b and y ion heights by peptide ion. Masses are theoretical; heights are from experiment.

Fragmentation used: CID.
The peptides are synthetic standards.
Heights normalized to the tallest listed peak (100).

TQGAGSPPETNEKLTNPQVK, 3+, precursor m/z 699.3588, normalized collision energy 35
[933.981, 100] y18(2+)
[797.925, 42] y14(2+)
[869.952, 29] y16(2+)
[905.471, 10] y17(2+)
[799.467, 9] y7
[841.441, 8] y15(2+)
[230.114, 4] b2
[926.421, 3] b10
[287.135, 2] b3
[358.172, 2] b4
[502.226, 2] b6
[636.351, 2] y11(2+)
[686.383, 1] y6
[749.399, 1] y13(2+)

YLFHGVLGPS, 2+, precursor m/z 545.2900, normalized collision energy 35
[492.769, 100] b9(2+)
[813.425, 45] y8
[666.357, 35] y7
[984.530, 33] b9
[830.456, 32] b7
[424.223, 22] b3
[887.477, 18] b8
[277.155, 15] b2
[203.103, 13] y2
[260.124, 13] y3
[407.216, 11] y8(2+)
[463.758, 11] y9(2+)
[415.732, 5] b7(2+)
[444.242, 5] b8(2+)
[529.298, 5] y6
[472.277, 4] y5
[717.372, 4] b6
[373.208, 2] y4
[618.303, 2] b5
[333.682, 1] y7(2+)
[561.282, 1] b4

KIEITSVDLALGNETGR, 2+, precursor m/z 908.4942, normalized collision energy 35
[1045.527, 100] y10
[1332.675, 76] y13
[1231.628, 73] y12
[930.500, 72] y9
[633.295, 70] y6
[746.379, 55] y7
[817.416, 50] y8
[886.488, 48] b8
[1183.693, 38] b11
[1144.596, 35] y11
[1070.609, 32] b10
[771.461, 30] b7
[1574.802, 28] y15
[1445.759, 26] y14
[999.572, 23] b9
[484.313, 12] b4
[576.274, 11] y5
[585.361, 9] b5
[1240.715, 9] b12
[333.188, 8] y3
[1687.886, 8] y16
[672.393, 7] b6
[844.447, 7] y16(2+)
[1483.800, 7] b14
[462.231, 6] y4
[616.318, 5] y12(2+)
[371.229, 4] b3
[1354.758, 4] b13
[742.404, 3] b14(2+)
[787.905, 3] y15(2+)
[1641.869, 3] b16
[523.267, 2] y10(2+)
[535.808, 2] b10(2+)
[723.383, 2] y14(2+)
[792.928, 2] b15(2+)
[821.438, 2] b16(2+)
[1584.848, 2] b15

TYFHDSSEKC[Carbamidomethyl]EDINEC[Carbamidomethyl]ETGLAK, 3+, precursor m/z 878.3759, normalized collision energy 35
[1021.462, 100] y9
[1042.941, 98] y18(2+)
[750.291, 96] b12(2+)
[1185.005, 82] y20(2+)
[985.427, 78] y17(2+)
[778.376, 76] y7
[1134.546, 62] y10
[806.833, 58] b13(2+)
[1111.470, 58] y19(2+)
[907.419, 56] y8
[692.777, 40] b11(2+)
[664.273, 38] b5
[863.854, 38] b14(2+)
[833.874, 36] y14(2+)
[1249.573, 36] y11
[967.379, 31] b8
[1208.489, 29] b20(2+)
[751.305, 22] b6
[838.337, 22] b7
[928.376, 22] b15(2+)
[1151.947, 20] b19(2+)
[489.303, 18] y5
[618.346, 18] y6
[1095.474, 18] b9
[549.246, 13] b4
[769.827, 13] y13(2+)
[1008.391, 13] b16(2+)
[1123.436, 11] b18(2+)
[1244.007, 11] b21(2+)
[388.255, 9] y4
[484.193, 9] b8(2+)
[625.290, 9] y11(2+)
[628.256, 9] b10(2+)
[1072.912, 9] b17(2+)
[1378.615, 9] y12
[1499.574, 9] b12
[689.811, 7] y12(2+)
[898.396, 7] y15(2+)
[1538.646, 7] y13
[389.692, 4] y7(2+)
[412.187, 4] b3
[511.235, 4] y9(2+)
[548.241, 4] b9(2+)
[567.777, 4] y10(2+)
[1255.505, 4] b10
[1384.547, 4] b11
[376.156, 2] b6(2+)
[454.213, 2] y8(2+)
[1612.658, 2] b13

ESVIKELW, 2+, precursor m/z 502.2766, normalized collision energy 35
[575.319, 100] y4
[205.097, 78] y1
[688.403, 26] y5
[799.456, 22] b7
[318.181, 10] y2
[557.329, 10] b5
[394.239, 7] y6(2+)
[447.224, 7] y3
[787.471, 7] y6
[429.234, 6] b4
[316.150, 3] b3
[686.372, 3] b6
[217.082, 1] b2

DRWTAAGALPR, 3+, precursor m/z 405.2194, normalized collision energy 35
[513.314, 100] y5
[351.172, 93] b6(2+)
[292.679, 77] y6(2+)
[630.299, 65] b5
[385.256, 50] y3
[379.683, 39] b7(2+)
[257.161, 34] y5(2+)
[272.135, 32] b2
[415.201, 28] b8(2+)
[456.293, 28] y4
[584.352, 27] y6
[471.761, 22] y9(2+)
[701.337, 21] b6
[315.653, 18] b5(2+)
[328.198, 12] y7(2+)
[559.262, 9] b4
[758.358, 9] b7
[228.650, 7] y4(2+)
[829.395, 5] b8
[193.132, 4] y3(2+)
[458.215, 4] b3
[175.119, 3] y1
[549.812, 3] y10(2+)
[280.135, 2] b4(2+)
[378.722, 2] y8(2+)
[655.389, 2] y7
[520.270, 1] b10(2+)

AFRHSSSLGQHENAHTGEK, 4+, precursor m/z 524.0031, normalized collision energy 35
[649.633, 100] b18(3+)
[704.334, 89] y13(2+)
[512.273, 78] b4
[604.800, 63] b11(2+)
[434.225, 56] y4
[604.276, 48] y11(2+)
[446.550, 44] b12(3+)
[660.818, 37] y12(2+)
[756.363, 37] y7
[440.881, 33] y12(3+)
[747.850, 33] y14(2+)
[300.156, 22] b5(2+)
[343.672, 22] b6(2+)
[403.535, 22] b11(3+)
[443.730, 22] b8(2+)
[625.633, 22] y17(3+)
[484.564, 19] b13(3+)
[536.270, 19] b10(2+)
[378.685, 15] y7(2+)
[387.188, 15] b7(2+)
[508.243, 15] b14(3+)
[587.612, 15] b16(3+)
[761.861, 15] b14(2+)
[885.406, 15] y8
[256.640, 11] b4(2+)
[469.892, 11] y13(3+)
[472.241, 11] b9(2+)
[553.929, 11] b15(3+)
[571.283, 11] y5
[642.321, 11] y6
[674.656, 11] y18(3+)
[791.366, 11] y15(2+)
[286.145, 7] y5(2+)
[333.177, 7] y3
[375.214, 7] b3
[443.207, 7] y8(2+)
[527.913, 7] y15(3+)
[573.600, 7] y16(3+)
[575.765, 7] y10(2+)
[669.321, 7] b12(2+)
[686.337, 7] b6
[773.369, 7] b7
[886.453, 7] b8
[498.903, 4] y14(3+)
[726.342, 4] b13(2+)

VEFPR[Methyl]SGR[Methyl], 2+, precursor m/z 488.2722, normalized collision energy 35
[374.217, 100] y6(2+)
[365.698, 11] b6(2+)
[229.118, 9] b2
[333.188, 5] y3
[300.682, 4] y5(2+)
[189.135, 3] y1
[730.388, 3] b6
[787.410, 3] b7
[438.738, 2] y7(2+)
[473.239, 2] b4
[600.358, 2] y5
[376.187, 1] b3
[747.426, 1] y6

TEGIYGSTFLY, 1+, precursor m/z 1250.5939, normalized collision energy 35
[1069.520, 100] b10
[956.436, 63] b9
[850.398, 43] y7
[1020.504, 16] y9
[708.320, 14] b7
[809.368, 12] b8
[687.335, 8] y6
[621.288, 6] b6
[543.281, 4] y4
[564.266, 4] b5
[963.482, 4] y8
[401.203, 2] b4